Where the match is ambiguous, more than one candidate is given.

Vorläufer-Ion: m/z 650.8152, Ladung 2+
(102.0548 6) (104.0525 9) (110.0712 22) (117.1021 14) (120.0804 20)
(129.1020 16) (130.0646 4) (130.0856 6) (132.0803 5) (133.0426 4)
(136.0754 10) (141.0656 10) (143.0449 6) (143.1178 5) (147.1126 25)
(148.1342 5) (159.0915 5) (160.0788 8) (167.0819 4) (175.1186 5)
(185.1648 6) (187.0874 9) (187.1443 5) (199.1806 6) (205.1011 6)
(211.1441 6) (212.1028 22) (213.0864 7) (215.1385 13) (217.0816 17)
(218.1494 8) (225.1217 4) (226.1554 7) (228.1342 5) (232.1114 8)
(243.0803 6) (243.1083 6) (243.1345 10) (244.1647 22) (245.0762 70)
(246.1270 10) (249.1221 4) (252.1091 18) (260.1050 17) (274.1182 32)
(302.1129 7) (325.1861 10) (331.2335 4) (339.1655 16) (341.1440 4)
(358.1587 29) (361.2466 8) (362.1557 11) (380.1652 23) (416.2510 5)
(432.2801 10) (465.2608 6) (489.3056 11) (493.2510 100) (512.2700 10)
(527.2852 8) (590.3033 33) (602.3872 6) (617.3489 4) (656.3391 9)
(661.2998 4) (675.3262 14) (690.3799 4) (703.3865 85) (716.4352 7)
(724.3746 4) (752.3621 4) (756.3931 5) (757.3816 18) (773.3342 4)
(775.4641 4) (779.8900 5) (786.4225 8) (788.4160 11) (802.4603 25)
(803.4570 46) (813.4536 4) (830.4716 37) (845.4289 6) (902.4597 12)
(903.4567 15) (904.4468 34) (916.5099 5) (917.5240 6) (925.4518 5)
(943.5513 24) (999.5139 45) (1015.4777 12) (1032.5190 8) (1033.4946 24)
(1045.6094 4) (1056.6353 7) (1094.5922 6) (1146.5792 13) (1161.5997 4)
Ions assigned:
y8 999.5139
a2 274.1182
y1 147.1126
y1-H2O 129.1020
y7 902.4597
y6 788.4160
imm(Y) 136.0754
y4 512.2700
b2 302.1129
y1-NH3 130.0856
imm(W) 159.0915
ID: DWPNIYTYTK
Assignment confidence: 90%
Modified residues: none
Error: +1.8 ppm
Explained intensity: 13%

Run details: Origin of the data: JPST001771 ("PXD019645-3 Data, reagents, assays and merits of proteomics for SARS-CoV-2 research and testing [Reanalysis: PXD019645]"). Sample details: material: cells. The sample was digested using trypsin. Spectrometer: Orbitrap Fusion Lumos.